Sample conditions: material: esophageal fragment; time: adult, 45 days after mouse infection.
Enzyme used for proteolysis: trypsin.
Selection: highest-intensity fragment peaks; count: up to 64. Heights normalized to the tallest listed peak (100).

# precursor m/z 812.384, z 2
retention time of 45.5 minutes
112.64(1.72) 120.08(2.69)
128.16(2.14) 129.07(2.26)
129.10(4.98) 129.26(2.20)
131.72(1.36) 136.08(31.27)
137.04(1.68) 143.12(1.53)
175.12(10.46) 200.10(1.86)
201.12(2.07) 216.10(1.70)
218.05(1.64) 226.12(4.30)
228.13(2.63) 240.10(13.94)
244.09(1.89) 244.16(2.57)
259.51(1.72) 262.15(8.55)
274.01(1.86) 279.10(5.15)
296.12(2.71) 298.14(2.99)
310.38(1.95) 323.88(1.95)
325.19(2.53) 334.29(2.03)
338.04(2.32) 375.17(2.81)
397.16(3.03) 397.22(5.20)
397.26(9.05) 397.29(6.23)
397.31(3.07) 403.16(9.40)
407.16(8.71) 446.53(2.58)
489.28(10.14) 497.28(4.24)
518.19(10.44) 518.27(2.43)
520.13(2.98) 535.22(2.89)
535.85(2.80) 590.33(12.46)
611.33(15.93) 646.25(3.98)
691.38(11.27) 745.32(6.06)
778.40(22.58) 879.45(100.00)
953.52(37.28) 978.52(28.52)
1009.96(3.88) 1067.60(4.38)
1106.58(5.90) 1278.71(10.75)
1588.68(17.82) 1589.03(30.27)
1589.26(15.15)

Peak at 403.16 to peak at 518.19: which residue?
Taking the difference yields 115.03, in agreement with aspartate (D), residue mass 115.03.

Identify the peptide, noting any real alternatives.
[-17.0265]-QQYDQVTSTTGGLSR
Probability: 0.99

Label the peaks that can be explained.
136.08: imm Y | 175.12: y1 | 201.12: internal-VT | 216.10: internal-TGG | 228.13: internal-QV | 240.10: b2 | 244.09: internal-DQ | 262.15: y2 | 279.10: internal-YD | 375.17: a3 | 403.16: b3 | 407.16: internal-QYD | 489.28: y5 | 518.19: b4 | 590.33: y6 | 646.25: b5 | 691.38: y7 | 745.32: b6 | 778.40: y8 | 879.45: y9 | 978.52: y10 | 1106.58: y11

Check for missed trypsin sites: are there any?
Missed sites: 0.

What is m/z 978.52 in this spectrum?
Peak m/z 978.52 -> y10: the last 10 residues (VTSTTGGLSR), charge 1+.

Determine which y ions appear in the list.
y1, y2, y5, y6, y7, y8, y9, y10 and y11.